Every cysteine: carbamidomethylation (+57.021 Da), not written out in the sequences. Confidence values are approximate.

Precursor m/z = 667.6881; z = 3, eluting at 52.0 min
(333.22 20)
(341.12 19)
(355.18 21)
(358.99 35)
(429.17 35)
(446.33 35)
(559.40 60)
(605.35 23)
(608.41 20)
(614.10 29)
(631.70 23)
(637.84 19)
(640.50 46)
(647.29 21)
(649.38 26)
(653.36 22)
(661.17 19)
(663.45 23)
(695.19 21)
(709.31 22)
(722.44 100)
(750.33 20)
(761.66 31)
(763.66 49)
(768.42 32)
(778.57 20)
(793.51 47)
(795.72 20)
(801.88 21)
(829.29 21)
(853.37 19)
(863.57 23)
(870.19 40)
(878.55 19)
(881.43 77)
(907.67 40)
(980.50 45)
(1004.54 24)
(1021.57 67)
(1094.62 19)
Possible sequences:
1) GATLSHSNIVNNAYLIGTR - 0.99
Modifications: none
Elemental formula: C86H141N27O28
Neutral mass: 2000.042 Da
Matched peaks:
- 333.22: y3
- 446.33: y4
- 559.40: y5
- 722.44: y6
- 793.51: y7
- 907.67: y8
- 1021.57: y9
- 768.42: b8
- 881.43: b9
- 980.50: b10
- 1094.62: b11
- 640.50: b13^2
- 778.57: b15^2
- 863.57: b17^2
- 1004.54: y9-17
- 608.41: y11-18^2
- 750.33: b8-18

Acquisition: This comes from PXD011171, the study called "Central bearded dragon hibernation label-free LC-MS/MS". Species sampled: Pogona vitticeps. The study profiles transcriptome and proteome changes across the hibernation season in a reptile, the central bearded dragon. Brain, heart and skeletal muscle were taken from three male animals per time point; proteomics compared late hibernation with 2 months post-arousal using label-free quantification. The digestion used trypsin. The instrument was Orbitrap Fusion Lumos. Fragment masses are of low resolution, good to about 0.5 m/z.